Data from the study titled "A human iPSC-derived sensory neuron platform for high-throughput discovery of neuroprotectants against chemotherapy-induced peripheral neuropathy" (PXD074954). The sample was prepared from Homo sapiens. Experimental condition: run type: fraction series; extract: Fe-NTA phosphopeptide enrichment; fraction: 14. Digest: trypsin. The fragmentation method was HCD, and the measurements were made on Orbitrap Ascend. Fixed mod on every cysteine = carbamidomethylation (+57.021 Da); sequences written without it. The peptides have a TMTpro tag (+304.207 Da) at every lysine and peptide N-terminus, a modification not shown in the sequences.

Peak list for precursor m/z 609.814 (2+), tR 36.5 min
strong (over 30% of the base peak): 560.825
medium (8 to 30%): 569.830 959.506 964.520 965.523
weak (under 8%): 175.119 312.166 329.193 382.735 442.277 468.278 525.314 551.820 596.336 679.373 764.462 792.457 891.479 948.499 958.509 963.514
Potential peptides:
1) YQT[Phospho]LPGR, 99%
Modifications: phosphorylation on T3; Monoisotopic mass: 1217.6130 Da; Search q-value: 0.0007; Order taken from the database: P5-G6
Annotated peaks: 175.119: y1, 312.166: y3-NH3, 329.193: y3, 442.277: y4, 468.278: b1, 525.314: y5-H3PO4, 560.825: precursor-H3PO4^2, 596.336: b2, 679.373: b3-H3PO4, 792.457: b4-H3PO4